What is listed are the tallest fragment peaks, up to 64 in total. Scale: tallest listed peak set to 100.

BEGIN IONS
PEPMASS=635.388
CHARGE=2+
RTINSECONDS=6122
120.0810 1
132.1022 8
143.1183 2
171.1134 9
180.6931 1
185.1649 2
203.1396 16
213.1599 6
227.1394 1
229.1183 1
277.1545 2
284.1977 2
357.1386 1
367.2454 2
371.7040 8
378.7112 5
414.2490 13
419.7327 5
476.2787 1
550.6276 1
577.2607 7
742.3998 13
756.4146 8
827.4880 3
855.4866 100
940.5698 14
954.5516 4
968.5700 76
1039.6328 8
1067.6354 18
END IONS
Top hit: LPRQFNVIVAL (prob. 99%)
Explained intensity: 86%
Bonds covered: 6 of 10
Protein match: Nesprin-1 (SYNE1, Q8NF91)
Species: Homo sapiens
Observed mass: 1268.761 Da
Order not fixed by the main ion series: L1-R3, Q4-N6
Labelled peaks: F immonium = 120.08 | y(1) = 132.10 | int(VA-CO) = 143.12 | int(VA) = 171.11 | int(VI-CO) = 185.16 | y(2) = 203.14 | int(VI) = 213.16 | y(3)-H2O = 284.20 | b(3) = 367.25 | b(6)++ = 378.71 | b(7)-NH3++ = 419.73 | b(8)-NH3++ = 476.28 | int(PRQFNV) = 742.40 | b(6) = 756.41 | a(7) = 827.49 | b(7) = 855.49 | a(8) = 940.57 | b(8) = 968.57 | b(9) = 1067.64

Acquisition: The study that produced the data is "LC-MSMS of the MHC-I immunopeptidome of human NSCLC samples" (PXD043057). Taxon: Homo sapiens. Sample conditions: material: lung tumor tissue; clinical group: non-small cell lung carcinoma; extract: MHC class I immunoprecipitation (W6/32), eluted peptides. Protease: none. The peptides were measured on orbitrap.